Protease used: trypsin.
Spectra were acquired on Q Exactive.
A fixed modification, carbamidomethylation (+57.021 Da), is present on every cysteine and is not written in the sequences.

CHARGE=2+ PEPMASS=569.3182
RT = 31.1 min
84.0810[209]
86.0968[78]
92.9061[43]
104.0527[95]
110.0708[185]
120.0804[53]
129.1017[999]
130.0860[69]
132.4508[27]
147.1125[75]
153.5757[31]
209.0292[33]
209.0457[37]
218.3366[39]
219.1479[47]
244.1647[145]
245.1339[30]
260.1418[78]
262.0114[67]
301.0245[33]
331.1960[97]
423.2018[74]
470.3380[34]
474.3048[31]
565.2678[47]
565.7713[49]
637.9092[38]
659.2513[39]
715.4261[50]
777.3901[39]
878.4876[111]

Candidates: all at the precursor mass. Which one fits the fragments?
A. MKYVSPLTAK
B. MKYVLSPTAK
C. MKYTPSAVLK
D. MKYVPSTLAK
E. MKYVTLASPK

Answer E: MKYVTLASPK. b and y ions that find a matching peak: 5 for A, 5 for B, 5 for C, 5 for D and 7 for E.

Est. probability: 99%
Explained peaks:
- y1, 147.1125
- y2, 244.1647
- y3, 331.1960
- y7, 715.4261
- y8, 878.4876
- b2, 260.1418
- b3, 423.2018
- y1-H2O, 129.1017
- y1-NH3, 130.0860
- imm. K-NH3, 84.0810
- imm. L/I, 86.0968
- imm. M, 104.0527